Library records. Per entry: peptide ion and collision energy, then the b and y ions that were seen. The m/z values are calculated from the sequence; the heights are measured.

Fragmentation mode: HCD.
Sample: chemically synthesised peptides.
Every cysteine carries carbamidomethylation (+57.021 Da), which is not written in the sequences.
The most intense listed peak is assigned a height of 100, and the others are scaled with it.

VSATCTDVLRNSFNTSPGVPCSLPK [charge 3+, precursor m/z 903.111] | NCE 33
(147.113, 9) = y1
(187.108, 15) = b2
(244.166, 56) = y2
(258.145, 5) = b3
(351.186, 5) = y6++
(357.250, 6) = y3
(359.193, 10) = b4
(444.282, 7) = y4
(477.758, 22) = y9++
(519.223, 1) = b5
(521.273, 1) = y10++
(552.279, 1) = b10++
(604.312, 4) = y5
(609.301, 1) = b11++
(652.817, 2) = b12++
(701.365, 100) = y6
(735.298, 3) = b7
(800.433, 5) = y7
(833.896, 2) = b15++
(857.455, 12) = y8
(880.941, 4) = y16++
(937.483, 5) = y17++
(947.450, 2) = b9
(954.508, 76) = y9
(987.017, 4) = y18++
(1041.540, 13) = y10
(1044.531, 5) = y19++
(1095.055, 6) = y20++
(1103.551, 3) = b10
(1142.587, 6) = y11
(1175.070, 5) = y21++
(1176.041, 4) = b22++
(1217.594, 5) = b11
(1225.594, 5) = y22++
(1256.630, 6) = y12
(1261.112, 4) = y23++
(1304.626, 5) = b12
(1304.628, 5) = y24++
(1451.695, 5) = b13
(1565.738, 3) = b14
(1753.817, 2) = b16

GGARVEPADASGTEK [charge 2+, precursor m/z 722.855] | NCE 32
(147.113, 31) = y1
(186.087, 1) = b3
(276.155, 21) = y2
(334.180, 1) = b7++
(342.188, 10) = b4
(369.698, 1) = b8++
(377.203, 14) = y3
(427.212, 7) = b9++
(434.225, 23) = y4
(441.257, 3) = b5
(462.730, 14) = b10++
(506.246, 8) = b11++
(521.257, 22) = y5
(534.757, 4) = b12++
(570.299, 50) = b6
(585.281, 5) = b13++
(592.294, 58) = y6
(630.315, 1) = y12++
(649.802, 1) = b14++
(665.833, 3) = y13++
(667.352, 1) = b7
(707.321, 8) = y7
(738.389, 11) = b8
(853.416, 100) = b9
(875.411, 34) = y9
(924.453, 28) = b10
(1004.453, 8) = y10
(1011.485, 21) = b11
(1068.507, 24) = b12
(1103.521, 7) = y11
(1169.555, 17) = b13
(1298.597, 27) = b14

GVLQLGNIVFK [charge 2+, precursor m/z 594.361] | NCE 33
(147.113, 17) = y1
(157.097, 27) = b2
(270.181, 31) = b3
(294.181, 48) = y2
(339.203, 2) = y6++
(393.250, 30) = y3
(398.240, 23) = b4
(459.774, 4) = y8++
(506.334, 9) = y4
(511.324, 5) = b5
(516.316, 3) = y9++
(568.345, 1) = b6
(620.377, 7) = y5
(677.398, 98) = y6
(682.388, 1) = b7
(790.482, 100) = y7
(795.472, 1) = b8
(894.541, 1) = b9
(918.541, 28) = y8
(1031.625, 14) = y9
(1041.609, 1) = b10

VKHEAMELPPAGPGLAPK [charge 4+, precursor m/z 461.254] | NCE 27
(147.113, 22) = y1
(244.166, 29) = y2
(291.684, 57) = y6++
(315.203, 11) = y3
(320.195, 12) = y7++
(404.240, 8) = y9++
(413.200, 10) = b7++
(452.766, 10) = y10++
(469.742, 100) = b8++
(485.308, 24) = y5
(518.268, 58) = b9++
(566.795, 7) = b10++
(582.361, 28) = y6
(602.313, 8) = b11++
(630.824, 14) = b12++
(639.382, 31) = y7
(710.420, 12) = y8
(938.476, 11) = b8

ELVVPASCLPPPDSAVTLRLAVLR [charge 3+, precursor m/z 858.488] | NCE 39
(175.119, 26) = y1
(243.134, 100) = b2
(288.203, 2) = y2
(342.202, 36) = b3
(387.271, 1) = y3
(441.271, 2) = b4
(458.309, 2) = y4
(556.369, 1) = y10++
(571.393, 5) = y5
(599.885, 44) = y11++
(657.399, 3) = y12++
(705.925, 11) = y13++
(727.494, 1) = y6
(754.451, 36) = y14++
(802.978, 85) = y15++
(859.520, 6) = y16++
(939.535, 2) = y17++
(941.625, 1) = y8
(983.051, 5) = y18++
(1018.570, 4) = y19++
(1058.577, 2) = b20++
(1067.096, 23) = y20++
(1111.731, 1) = y10
(1116.630, 2) = y21++
(1198.763, 7) = y11
(1313.790, 1) = y12
(1410.843, 3) = y13
(1507.896, 4) = y14
(1604.948, 5) = y15

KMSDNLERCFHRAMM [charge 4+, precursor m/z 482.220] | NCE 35
(150.058, 63) = y1
(260.143, 5) = b2
(281.099, 5) = y2
(323.152, 8) = y5++
(347.175, 3) = b3
(396.686, 6) = y6++
(450.879, 3) = y10+++
(462.202, 15) = b4
(487.740, 2) = b8++
(488.893, 10) = y11+++
(508.237, 25) = y4
(525.582, 9) = b12+++
(527.236, 5) = y12+++
(549.261, 21) = b13+++
(554.752, 22) = y8++
(556.246, 28) = y13+++
(576.245, 6) = b5
(592.941, 5) = b14+++
(599.927, 17) = y14+++
(619.273, 50) = y9++
(641.289, 3) = b10++
(645.296, 18) = y5
(675.815, 28) = y10++
(709.819, 4) = b11++
(732.836, 38) = y11++
(790.350, 43) = y12++
(792.364, 5) = y6
(833.866, 100) = y13++

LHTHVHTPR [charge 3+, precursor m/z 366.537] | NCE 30
(175.119, 35) = y1
(251.150, 55) = b2
(255.643, 45) = y4++
(272.172, 48) = y2
(305.177, 16) = y5++
(352.198, 7) = b3
(363.196, 5) = b6++
(373.219, 66) = y3
(373.706, 25) = y6++
(424.230, 33) = y7++
(489.257, 6) = b4
(492.760, 18) = y8++
(510.278, 100) = y4
(609.347, 71) = y5
(746.406, 28) = y6
(847.453, 8) = y7

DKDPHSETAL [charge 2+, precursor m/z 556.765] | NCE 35
(132.102, 100) = y1
(203.139, 65) = y2
(244.129, 48) = b2
(297.138, 7) = b5++
(304.187, 10) = y3
(340.654, 10) = b6++
(359.156, 94) = b3
(405.175, 22) = b7++
(455.699, 26) = b8++
(491.217, 13) = b9++
(593.268, 31) = b5
(657.320, 62) = y6
(680.300, 12) = b6
(754.373, 47) = y7
(809.342, 18) = b7
(869.400, 12) = y8
(910.390, 30) = b8
(981.427, 22) = b9

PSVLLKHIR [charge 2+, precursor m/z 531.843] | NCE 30
(175.119, 90) = y1
(185.092, 30) = b2
(284.160, 42) = b3
(390.266, 20) = y6++
(397.245, 50) = b4
(425.262, 73) = y3
(439.800, 76) = y7++
(483.316, 59) = y8++
(510.329, 17) = b5
(553.357, 76) = y4
(666.441, 100) = y5
(779.525, 96) = y6
(878.593, 25) = y7
(888.567, 17) = b8
(965.625, 66) = y8

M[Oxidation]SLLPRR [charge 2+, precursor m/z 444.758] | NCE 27
(175.119, 83) = y1
(235.075, 52) = b2
(271.182, 10) = y4++
(327.724, 21) = y5++
(348.159, 54) = b3
(428.273, 100) = y3
(461.243, 14) = b4
(541.357, 29) = y4
(654.441, 20) = y5
(714.397, 36) = b6
(741.473, 8) = y6

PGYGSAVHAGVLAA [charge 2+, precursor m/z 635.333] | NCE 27
(155.081, 17) = b2
(161.092, 22) = y2
(274.176, 8) = y3
(318.145, 15) = b3
(375.166, 6) = b4
(385.185, 7) = b8++
(420.704, 8) = b9++
(449.214, 30) = b10++
(498.749, 100) = b11++
(555.291, 99) = b12++
(590.809, 40) = b13++
(632.304, 9) = b7
(638.362, 12) = y7
(769.363, 9) = b8
(952.521, 12) = y11
(996.490, 19) = b11
(1109.574, 10) = b12
(1172.606, 10) = y13

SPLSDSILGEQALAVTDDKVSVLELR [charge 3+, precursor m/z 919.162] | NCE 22
(175.119, 6) = y1
(185.092, 18) = b2
(288.203, 11) = y2
(298.176, 31) = b3
(385.208, 19) = b4
(472.300, 7) = y8++
(500.235, 32) = b5
(587.267, 16) = b6
(637.851, 7) = y11++
(687.385, 7) = y12++
(700.351, 42) = b7
(716.430, 7) = y6
(722.904, 8) = y13++
(779.446, 6) = y14++
(813.435, 53) = b8
(814.965, 5) = y15++
(870.457, 6) = b9
(878.994, 6) = y16++
(943.515, 11) = y17++
(972.026, 100) = y18++
(999.499, 7) = b10
(1028.568, 77) = y19++
(1058.620, 5) = y9
(1085.110, 11) = y20++
(1128.626, 18) = y21++
(1186.139, 15) = y22++
(1198.595, 6) = b12
(1274.695, 6) = y11

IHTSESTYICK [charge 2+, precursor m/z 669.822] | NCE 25
(147.113, 4) = y1
(251.150, 79) = b2
(307.143, 21) = y2
(352.198, 14) = b3
(420.228, 6) = y3
(568.273, 3) = b5
(583.291, 4) = y4
(596.769, 1) = b10++
(613.280, 69) = y10++
(655.305, 1) = b6
(684.339, 2) = y5
(756.352, 1) = b7
(771.371, 7) = y6
(900.413, 4) = y7
(919.416, 6) = b8
(987.445, 24) = y8
(1032.500, 9) = b9
(1088.493, 100) = y9
(1192.530, 3) = b10

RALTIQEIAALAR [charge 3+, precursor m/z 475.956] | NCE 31
(175.119, 12) = y1
(228.146, 1) = b2
(246.156, 7) = y2
(251.161, 1) = y5++
(278.184, 3) = b5++
(307.703, 2) = y6++
(341.230, 4) = b3
(342.214, 8) = b6++
(359.240, 16) = y3
(406.735, 9) = b7++
(430.277, 45) = y4
(442.277, 37) = b4
(463.277, 1) = b8++
(498.795, 1) = b9++
(501.314, 100) = y5
(555.361, 45) = b5
(614.398, 28) = y6
(626.375, 1) = b12++
(683.420, 23) = b6
(743.441, 30) = y7
(812.462, 53) = b7
(871.500, 5) = y8
(925.547, 3) = b8
(996.584, 1) = b9
(1067.621, 1) = b10